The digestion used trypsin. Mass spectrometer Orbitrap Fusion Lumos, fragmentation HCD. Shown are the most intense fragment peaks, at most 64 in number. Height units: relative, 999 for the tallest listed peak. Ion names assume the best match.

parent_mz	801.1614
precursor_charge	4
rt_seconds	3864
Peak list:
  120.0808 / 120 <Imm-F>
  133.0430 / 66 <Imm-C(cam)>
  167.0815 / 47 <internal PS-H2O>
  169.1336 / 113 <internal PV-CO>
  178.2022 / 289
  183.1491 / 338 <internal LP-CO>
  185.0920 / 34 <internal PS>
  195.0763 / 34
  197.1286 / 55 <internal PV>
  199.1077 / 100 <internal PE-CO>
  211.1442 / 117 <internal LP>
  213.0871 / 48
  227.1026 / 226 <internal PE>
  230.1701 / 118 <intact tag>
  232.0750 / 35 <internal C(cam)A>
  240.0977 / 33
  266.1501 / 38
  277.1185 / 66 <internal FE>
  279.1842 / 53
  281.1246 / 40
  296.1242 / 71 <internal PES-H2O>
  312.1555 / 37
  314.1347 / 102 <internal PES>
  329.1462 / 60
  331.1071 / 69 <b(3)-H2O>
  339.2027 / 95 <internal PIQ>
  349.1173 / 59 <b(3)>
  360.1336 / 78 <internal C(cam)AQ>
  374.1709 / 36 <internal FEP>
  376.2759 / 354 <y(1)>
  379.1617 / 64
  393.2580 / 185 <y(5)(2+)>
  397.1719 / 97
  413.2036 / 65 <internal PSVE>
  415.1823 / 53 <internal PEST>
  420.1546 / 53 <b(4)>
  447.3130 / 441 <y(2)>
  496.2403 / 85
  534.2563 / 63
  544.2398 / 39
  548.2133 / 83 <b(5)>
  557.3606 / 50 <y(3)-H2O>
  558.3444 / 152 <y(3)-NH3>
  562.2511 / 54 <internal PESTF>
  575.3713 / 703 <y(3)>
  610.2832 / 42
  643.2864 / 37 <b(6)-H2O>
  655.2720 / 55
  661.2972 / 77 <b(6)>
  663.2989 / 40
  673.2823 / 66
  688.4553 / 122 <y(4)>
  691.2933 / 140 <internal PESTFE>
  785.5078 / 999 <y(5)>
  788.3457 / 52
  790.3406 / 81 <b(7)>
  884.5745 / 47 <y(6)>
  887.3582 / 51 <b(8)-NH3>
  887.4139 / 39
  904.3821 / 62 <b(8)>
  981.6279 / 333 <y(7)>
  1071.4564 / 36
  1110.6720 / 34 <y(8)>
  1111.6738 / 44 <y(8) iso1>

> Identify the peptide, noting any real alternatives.
1. STC(cam)AQLENPSVETLPESTFEPVPIQAK(tmt)	almost certain

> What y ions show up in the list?
y1, y2, y3, y4, y5, y6, y7 and y8.

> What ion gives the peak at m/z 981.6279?
Peak at m/z 981.6279, assigned y(7): the last 7 residues (PVPIQAK), charge 1+.